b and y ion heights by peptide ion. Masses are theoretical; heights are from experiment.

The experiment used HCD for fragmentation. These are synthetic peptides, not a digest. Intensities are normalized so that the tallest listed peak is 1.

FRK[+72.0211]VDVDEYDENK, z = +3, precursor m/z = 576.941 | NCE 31
147.1128, 0.293 y1
252.6501, 0.018 b3++
261.1557, 0.286 y2
302.1843, 0.095 b4++
304.1768, 0.100 b2
359.6978, 0.344 b5++
390.1983, 0.207 y3
466.7455, 0.060 b7++
504.2929, 0.139 b3
505.2253, 0.380 y4
603.3613, 0.498 b4
612.7984, 0.014 b9++
668.2886, 0.333 y5
718.3882, 1.000 b5
734.8332, 0.028 b11++
797.3312, 0.268 y6
817.4567, 0.271 b6
912.3582, 0.387 y7
932.4836, 0.180 b7
1011.4266, 0.005 y8
1061.5262, 0.146 b8
1126.4535, 0.026 y9

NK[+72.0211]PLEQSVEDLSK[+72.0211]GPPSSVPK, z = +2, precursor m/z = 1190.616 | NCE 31
147.1128, 0.224 y1
244.1656, 0.791 y2
315.1663, 1.000 b2
343.2340, 0.123 y3
412.2191, 0.067 b3
525.3031, 0.091 b4
614.3508, 0.032 y6
642.3457, 0.081 y12++
654.3457, 0.101 b5
711.4036, 0.688 y7
768.4250, 0.528 y8
782.4043, 0.220 b6
869.4363, 0.141 b7
968.5411, 0.215 y9
1033.5363, 0.427 y19++
1055.5731, 0.285 y10
1097.5474, 0.027 b9
1283.6842, 0.200 y12
1412.7268, 0.174 y13
1511.7952, 0.458 y14
1598.8271, 0.097 y15
1669.8279, 0.028 b14
1726.8857, 0.014 y16
1855.9283, 0.090 y17

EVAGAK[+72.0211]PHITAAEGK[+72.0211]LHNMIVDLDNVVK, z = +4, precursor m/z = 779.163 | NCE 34
147.1128, 0.765 y1
173.1284, 0.638 y3++
229.1183, 0.923 b2
246.1812, 0.537 y2
300.1554, 0.167 b3
345.2496, 0.131 y3
357.1768, 0.217 b4
459.2926, 0.366 y4
574.3090, 0.238 b11++
574.3195, 0.238 y5
687.4036, 0.426 y6
698.8663, 0.288 y12++
797.0897, 0.165 y21+++
802.4305, 0.445 y7
829.4406, 0.560 y22+++
883.9771, 0.269 y15++
896.1459, 0.269 y23+++
901.4989, 0.471 y8
938.8322, 0.674 y25+++
948.4984, 0.366 y16++
956.8235, 0.139 b26+++
962.5112, 0.715 y26+++
984.0170, 0.433 y17++
985.0105, 0.166 b18++
1014.5830, 0.267 y9
1019.5355, 0.472 y18++
1070.0593, 1.000 y19++
1126.6014, 0.527 y20++
1145.6234, 0.379 y10
1214.1205, 0.215 b22++
1218.6477, 0.129 b12
1243.6572, 0.727 y22++
1259.6664, 0.601 y11
1396.7253, 0.441 y12

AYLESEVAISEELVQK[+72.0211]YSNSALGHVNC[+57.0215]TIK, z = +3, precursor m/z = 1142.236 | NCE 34
147.1128, 0.731 y1
235.1077, 1.000 b2
348.1918, 0.410 b3
792.3774, 0.291 b7
928.4669, 0.267 y8

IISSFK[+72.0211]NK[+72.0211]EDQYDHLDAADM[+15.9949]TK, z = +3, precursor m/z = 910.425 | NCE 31
147.1128, 0.424 y1
227.1754, 1.000 b2
248.1605, 0.138 y2
314.2074, 0.218 b3
395.1959, 0.278 y3
401.2395, 0.054 b4
510.2228, 0.120 y4
581.2599, 0.139 y5
648.2823, 0.042 y11++
652.2971, 0.327 y6
712.3115, 0.113 y12++
717.8592, 0.046 b11++
767.3240, 0.194 y7
769.8250, 0.042 y13++
834.3463, 0.318 y14++
880.4081, 0.031 y8
934.4044, 0.485 y15++
991.4258, 0.140 y16++
1017.4670, 0.076 y9
1091.4839, 0.428 y17++
1132.4939, 0.375 y10
1165.0181, 0.172 y18++
1191.6256, 0.062 b9
1208.5341, 0.041 y19++
1241.5576, 0.076 b20++
1252.0500, 0.526 y20++
1295.5573, 0.124 y11
1667.6853, 0.054 y14

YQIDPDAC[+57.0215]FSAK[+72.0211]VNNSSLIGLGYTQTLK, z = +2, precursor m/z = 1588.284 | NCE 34
147.1128, 0.152 y1
292.1292, 0.647 b2
361.2445, 0.138 y3
520.2402, 0.192 b4
590.3508, 0.297 y5
810.4356, 0.661 y7
923.5197, 0.159 y8
980.5411, 1.000 y9
1093.6252, 0.212 y10
1608.8591, 0.269 y15

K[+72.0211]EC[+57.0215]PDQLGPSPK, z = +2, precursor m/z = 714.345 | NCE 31
147.1128, 0.576 y1
244.1656, 0.959 y2
330.1660, 0.961 b2
415.6711, 0.253 b6++
485.2718, 0.627 y5
500.7238, 0.197 b8++
587.2494, 0.024 b4
598.3559, 0.508 y6
726.4145, 0.258 y7
841.4414, 0.077 y8
938.4942, 1.000 y9